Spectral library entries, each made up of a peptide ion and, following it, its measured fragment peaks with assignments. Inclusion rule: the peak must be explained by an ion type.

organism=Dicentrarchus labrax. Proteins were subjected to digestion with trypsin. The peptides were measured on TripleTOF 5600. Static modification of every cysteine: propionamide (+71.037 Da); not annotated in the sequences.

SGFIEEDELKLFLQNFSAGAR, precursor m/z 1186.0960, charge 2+
243.136 [2] "internal-IE"
292.131 [8] "b3"
303.175 [2] "y3"
374.213 [2] "y4"
377.219 [2] "a4"
405.207 [2] "b4"
461.242 [4] "y5"
503.161 [2] "internal-EEDE"
534.253 [2] "b5"
608.320 [2] "y6"
663.306 [2] "b6"
705.321 [2] "y7-17"
722.353 [6] "y7"
778.324 [3] "b7"
850.419 [7] "y8"
889.364 [2] "b8-18"
907.371 [5] "b8"
963.505 [11] "y9"
1020.449 [4] "b9"
1110.571 [20] "y10"
1148.559 [3] "b10"
1223.646 [26] "y11"
1243.615 [3] "b11-18"
1261.633 [8] "b11"
1334.731 [2] "y12-17"
1351.757 [14] "y12"
1408.698 [5] "b12"
1464.831 [7] "y13"
2371.193 [100] "precursor"
Conf.: very high, 99%